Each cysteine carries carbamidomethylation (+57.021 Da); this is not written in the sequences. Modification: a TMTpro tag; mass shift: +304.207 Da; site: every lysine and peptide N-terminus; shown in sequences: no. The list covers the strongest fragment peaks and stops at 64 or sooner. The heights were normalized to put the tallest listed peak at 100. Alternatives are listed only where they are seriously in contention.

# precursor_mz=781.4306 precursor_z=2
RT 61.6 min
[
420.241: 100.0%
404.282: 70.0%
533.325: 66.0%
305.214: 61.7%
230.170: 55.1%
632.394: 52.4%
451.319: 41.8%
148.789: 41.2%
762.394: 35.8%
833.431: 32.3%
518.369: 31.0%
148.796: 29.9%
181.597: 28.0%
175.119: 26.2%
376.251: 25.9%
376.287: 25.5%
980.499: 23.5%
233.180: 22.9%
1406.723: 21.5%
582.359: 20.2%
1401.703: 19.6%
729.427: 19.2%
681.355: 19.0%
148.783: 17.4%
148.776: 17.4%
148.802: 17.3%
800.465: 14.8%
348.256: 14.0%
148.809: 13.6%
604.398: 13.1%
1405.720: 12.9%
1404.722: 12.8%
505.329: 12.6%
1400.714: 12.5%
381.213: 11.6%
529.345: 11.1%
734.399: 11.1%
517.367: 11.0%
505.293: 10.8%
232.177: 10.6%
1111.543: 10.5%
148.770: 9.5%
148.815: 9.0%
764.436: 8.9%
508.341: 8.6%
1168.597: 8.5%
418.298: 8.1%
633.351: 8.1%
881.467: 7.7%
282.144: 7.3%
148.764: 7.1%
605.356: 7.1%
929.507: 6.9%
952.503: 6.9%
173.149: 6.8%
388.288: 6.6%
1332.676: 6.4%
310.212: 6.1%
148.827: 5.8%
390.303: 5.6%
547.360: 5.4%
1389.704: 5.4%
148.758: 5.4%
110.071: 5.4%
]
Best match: AT[Formyl]QEAFMK
Probability correct: 0.90
Formula: C57[13C]14H114N12[15N]4O20S; Monoisotopic mass: 1560.8467 Da; Explained intensity: 28%; Bond coverage: 7 of 7; Precursor neutral mass: 1560.847 Da
What each peak is: whole tag at 305.214 | a(1) at 348.256 | b(1) at 376.251 | y(1) at 451.319 | b(2) at 505.293 | y(2) at 582.359 | a(3) at 605.356 | b(3) at 633.351 | y(3) at 729.427 | a(4) at 734.399 | b(4) at 762.394 | y(4) at 800.465 | b(5) at 833.431 | y(5) at 929.507 | a(6) at 952.503 | b(6) at 980.499 | b(7) at 1111.543 | y(7)-H2O at 1168.597

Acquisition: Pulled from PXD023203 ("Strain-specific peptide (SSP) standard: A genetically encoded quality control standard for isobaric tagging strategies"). The sample material stems from Mus musculus. Recorded for this sample: material: liver; mixed channels: liver from 8 mouse strains (129S1/SvImJ, A/J, C57BL/6J, CAST/EiJ, NOD/ShiLtJ, NZO/HlLtJ, PWK/PhJ, WSB/EiJ). Protein digestion was performed with trypsin. Instrument: Orbitrap Eclipse; fragmentation: HCD.